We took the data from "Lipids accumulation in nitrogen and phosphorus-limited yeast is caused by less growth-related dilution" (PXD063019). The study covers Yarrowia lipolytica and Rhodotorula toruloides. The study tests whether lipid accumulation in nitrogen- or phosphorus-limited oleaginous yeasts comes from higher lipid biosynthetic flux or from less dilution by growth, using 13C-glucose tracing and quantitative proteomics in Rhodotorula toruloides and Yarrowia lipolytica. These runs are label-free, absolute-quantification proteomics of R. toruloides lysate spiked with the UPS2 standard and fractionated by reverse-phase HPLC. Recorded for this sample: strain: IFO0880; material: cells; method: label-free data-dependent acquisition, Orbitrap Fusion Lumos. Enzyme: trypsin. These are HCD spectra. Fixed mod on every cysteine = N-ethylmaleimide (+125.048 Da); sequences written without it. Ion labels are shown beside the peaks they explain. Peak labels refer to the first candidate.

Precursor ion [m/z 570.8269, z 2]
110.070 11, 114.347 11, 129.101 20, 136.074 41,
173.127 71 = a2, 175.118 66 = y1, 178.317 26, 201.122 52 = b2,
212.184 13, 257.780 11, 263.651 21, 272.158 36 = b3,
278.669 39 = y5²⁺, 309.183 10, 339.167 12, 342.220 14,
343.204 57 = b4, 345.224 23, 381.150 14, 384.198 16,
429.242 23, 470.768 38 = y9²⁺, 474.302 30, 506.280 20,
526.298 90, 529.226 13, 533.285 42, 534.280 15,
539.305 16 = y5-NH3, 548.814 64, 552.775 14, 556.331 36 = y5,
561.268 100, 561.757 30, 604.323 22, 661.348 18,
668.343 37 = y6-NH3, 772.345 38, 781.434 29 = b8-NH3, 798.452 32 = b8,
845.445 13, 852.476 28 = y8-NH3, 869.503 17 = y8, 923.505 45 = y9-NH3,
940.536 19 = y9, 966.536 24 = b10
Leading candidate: TVAALEGRPAR, very high, 99%
Mods: none
Chemical formula: C48H85N17O15
Calculated monoisotopic mass: 1139.6411 Da
Precursor mass error: -1.6 ppm
Explained intensity: 45%
Bond coverage: 6 of 10
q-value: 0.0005
Protein match: Proteophosphoglycan ppg4 (FGENESH: predicted gene_17.181, A0A0K3CRV9)
Taxon: Rhodotorula toruloides
Measured neutral mass: 1139.639 Da
Order not fixed by the main ion series: T1-V2, L5-E6, G7-R8, P9-A10